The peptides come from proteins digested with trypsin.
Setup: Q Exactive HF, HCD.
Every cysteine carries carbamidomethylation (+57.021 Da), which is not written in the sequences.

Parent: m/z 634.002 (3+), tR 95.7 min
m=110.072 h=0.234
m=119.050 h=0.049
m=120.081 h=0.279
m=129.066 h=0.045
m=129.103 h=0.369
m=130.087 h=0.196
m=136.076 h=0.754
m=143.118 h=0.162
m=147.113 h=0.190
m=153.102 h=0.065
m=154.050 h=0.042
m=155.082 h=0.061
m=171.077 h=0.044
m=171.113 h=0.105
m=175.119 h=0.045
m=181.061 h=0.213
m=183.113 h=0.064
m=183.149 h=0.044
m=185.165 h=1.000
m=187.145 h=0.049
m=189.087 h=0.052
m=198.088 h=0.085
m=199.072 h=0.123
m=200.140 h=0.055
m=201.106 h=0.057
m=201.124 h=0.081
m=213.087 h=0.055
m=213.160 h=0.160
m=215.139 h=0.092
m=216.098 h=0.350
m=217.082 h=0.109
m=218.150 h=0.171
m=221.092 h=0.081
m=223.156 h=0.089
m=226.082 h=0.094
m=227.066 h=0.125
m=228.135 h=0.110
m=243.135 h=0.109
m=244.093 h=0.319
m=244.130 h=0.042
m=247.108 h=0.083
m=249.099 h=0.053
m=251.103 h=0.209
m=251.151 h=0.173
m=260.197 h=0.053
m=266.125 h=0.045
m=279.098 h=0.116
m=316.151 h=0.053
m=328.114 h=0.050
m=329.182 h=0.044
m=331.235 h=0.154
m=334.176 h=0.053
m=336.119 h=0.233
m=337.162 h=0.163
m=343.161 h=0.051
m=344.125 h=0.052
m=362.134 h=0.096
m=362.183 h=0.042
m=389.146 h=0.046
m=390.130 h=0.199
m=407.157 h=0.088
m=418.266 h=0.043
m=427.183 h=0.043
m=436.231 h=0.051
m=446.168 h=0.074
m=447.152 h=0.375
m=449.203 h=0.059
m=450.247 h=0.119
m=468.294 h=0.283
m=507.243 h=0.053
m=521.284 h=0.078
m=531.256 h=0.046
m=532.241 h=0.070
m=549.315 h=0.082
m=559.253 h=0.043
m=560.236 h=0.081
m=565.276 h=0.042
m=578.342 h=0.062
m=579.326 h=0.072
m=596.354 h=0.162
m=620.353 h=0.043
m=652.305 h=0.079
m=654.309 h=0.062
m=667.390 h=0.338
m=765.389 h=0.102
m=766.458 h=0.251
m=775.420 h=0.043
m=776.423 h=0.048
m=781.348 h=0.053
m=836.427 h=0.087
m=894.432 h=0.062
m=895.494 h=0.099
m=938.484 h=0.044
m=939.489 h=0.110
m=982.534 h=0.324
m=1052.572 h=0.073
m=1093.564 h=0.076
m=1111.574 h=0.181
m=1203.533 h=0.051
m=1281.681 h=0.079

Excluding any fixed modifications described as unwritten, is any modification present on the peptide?
Modifications to report: none.

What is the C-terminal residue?
Lysine, i.e. K.

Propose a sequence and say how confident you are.
LVQDYGLESEVAQHLAK, probability 99%

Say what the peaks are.
a(2)	185.165
immonium Y	136.076
y(1)-H2O	129.103
y(6)	667.390
y(9)	982.534
y(4)	468.294
y(7)	766.458
immonium H	110.072
internal-DYG	336.119
y(1)-NH3	130.087
y(1)	147.113
y(10)	1111.574
y(2)	218.150
internal-AQH	337.162
y(5)	596.354
b(2)	213.160
y(3)	331.235
internal-AQHL	450.247
y(8)	895.494
internal-QDY	407.157
y(2)-NH3	201.124
y(12)	1281.681
y(10)-H2O	1093.564
y(5)-NH3	579.326
internal-DYGL	449.203
y(2)-H2O	200.140
internal-YGL	334.176
internal-SEV	316.151
internal-VQD	343.161
internal-VAQH	436.231